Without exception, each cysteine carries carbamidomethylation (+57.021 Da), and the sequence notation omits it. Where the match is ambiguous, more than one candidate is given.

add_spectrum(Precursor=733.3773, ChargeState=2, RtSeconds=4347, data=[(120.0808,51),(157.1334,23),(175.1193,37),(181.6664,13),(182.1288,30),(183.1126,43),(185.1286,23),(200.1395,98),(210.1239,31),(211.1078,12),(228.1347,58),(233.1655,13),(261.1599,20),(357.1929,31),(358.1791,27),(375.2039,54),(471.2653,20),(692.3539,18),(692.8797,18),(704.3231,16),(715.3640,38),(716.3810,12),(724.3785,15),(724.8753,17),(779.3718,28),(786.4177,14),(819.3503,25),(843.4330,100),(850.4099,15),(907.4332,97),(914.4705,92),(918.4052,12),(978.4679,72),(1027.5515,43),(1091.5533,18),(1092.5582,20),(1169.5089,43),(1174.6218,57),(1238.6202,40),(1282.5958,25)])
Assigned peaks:
- y1, 175.1193
- y7, 779.3718
- y8, 850.4099
- y9, 907.4332
- y11, 1091.5533
- y12, 1238.6202
- b2, 228.1347
- b3, 375.2039
- b10, 978.4679
- y9-CH4SO, 843.4330
- y10-CH4SO, 914.4705
- y11-CH4SO, 1027.5515
- y12-CH4SO, 1174.6218
- b2-H2O, 210.1239
- b2-NH3, 211.1078
- b3-H2O, 357.1929
- b3-NH3, 358.1791
- b4-NH3, 471.2653
- a2, 200.1395
- parent-H2O²⁺, 724.3785
- LA-CO internal, 157.1334
- LA internal, 185.1286
- FL-CO internal, 233.1655
- FL internal, 261.1599
- imm(F), 120.0808
- parent-H2O²⁺+i, 724.8753
- y11+i, 1092.5582
Potential peptides: {"QVFLAGASGM(ox)ALER": "99%"}
Chemical formula: C63H104N18O20S; Monoisotopic mass: 1464.7395 Da; Precursor mass error: +0.4 ppm; Matched intensity: 78%; Bond coverage: 7 of 13; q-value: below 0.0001

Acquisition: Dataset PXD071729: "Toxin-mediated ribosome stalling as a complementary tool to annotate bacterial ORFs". Organism(s): Mycobacterium tuberculosis H37Rv. The peptides result from digestion with trypsin. Instrument = Orbitrap Eclipse.